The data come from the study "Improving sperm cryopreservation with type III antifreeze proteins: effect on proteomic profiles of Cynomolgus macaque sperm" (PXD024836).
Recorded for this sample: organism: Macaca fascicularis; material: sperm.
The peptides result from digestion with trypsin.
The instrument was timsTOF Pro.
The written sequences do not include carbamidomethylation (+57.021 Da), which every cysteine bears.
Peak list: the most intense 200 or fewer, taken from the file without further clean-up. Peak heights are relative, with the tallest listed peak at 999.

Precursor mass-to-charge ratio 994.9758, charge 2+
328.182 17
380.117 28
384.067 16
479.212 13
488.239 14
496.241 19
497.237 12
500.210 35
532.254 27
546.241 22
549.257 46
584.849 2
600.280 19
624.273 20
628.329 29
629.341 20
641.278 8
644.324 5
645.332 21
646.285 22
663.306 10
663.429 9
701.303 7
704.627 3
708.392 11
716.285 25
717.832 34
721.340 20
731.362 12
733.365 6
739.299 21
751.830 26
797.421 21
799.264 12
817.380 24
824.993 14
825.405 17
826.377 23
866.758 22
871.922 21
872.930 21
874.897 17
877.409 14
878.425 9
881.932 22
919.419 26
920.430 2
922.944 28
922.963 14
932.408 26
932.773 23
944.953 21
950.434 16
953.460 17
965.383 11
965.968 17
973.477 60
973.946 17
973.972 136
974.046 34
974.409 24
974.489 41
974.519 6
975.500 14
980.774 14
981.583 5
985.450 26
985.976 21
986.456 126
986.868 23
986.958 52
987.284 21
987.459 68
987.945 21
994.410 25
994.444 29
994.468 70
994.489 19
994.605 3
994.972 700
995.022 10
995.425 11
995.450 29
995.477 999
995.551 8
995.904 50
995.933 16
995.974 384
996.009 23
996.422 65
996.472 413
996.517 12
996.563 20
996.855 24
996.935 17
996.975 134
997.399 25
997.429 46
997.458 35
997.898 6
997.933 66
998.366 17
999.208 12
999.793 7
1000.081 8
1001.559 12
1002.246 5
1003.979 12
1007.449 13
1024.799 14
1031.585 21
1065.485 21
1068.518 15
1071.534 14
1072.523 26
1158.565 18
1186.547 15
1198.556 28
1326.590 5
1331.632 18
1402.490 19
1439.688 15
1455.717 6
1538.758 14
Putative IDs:
1) TPMTSQK[Carbamyl]TFESLVDFSK (confidence 0.35)
Precursor neutral mass: 1987.937 Da
Fragment matches: y4-17 at 479.212, y4 at 496.241, b5-18 at 500.210, b6 at 646.285, y6 at 708.392, b7 at 817.380, b15(2+) at 878.425, precursor-18(2+) at 985.976, precursor-17(2+) at 986.456, precursor-17(2+) M+1 at 986.958, precursor-17(2+) M+2 at 987.459, b9 at 1065.485, y9 at 1071.534